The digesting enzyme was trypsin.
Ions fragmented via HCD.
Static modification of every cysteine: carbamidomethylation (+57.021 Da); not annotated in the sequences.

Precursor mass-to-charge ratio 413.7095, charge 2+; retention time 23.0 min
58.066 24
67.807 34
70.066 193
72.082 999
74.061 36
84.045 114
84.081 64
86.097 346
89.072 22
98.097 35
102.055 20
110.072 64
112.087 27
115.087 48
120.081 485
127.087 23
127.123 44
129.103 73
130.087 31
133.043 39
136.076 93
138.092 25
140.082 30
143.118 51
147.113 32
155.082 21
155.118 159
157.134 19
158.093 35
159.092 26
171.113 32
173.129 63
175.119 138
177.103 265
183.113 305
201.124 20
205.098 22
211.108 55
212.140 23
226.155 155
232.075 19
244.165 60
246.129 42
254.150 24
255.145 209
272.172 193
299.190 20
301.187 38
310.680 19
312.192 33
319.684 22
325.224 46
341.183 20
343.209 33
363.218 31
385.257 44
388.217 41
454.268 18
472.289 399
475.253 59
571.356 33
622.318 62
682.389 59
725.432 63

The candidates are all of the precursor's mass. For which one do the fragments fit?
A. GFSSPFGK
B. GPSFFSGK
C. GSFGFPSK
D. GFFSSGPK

The answer is D.

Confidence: near certain
Ion assignments: immonium F (120.081); a2+ (177.103); immonium P (70.066); y2-H2O+ (226.155); y1-H2O+ (129.103); immonium K-NH3 (84.081); y6+ (622.318); y2+ (244.165); y5+ (475.253); y4+ (388.217); y3+ (301.187); y1+ (147.113); y1-NH3+ (130.087); b2+ (205.098)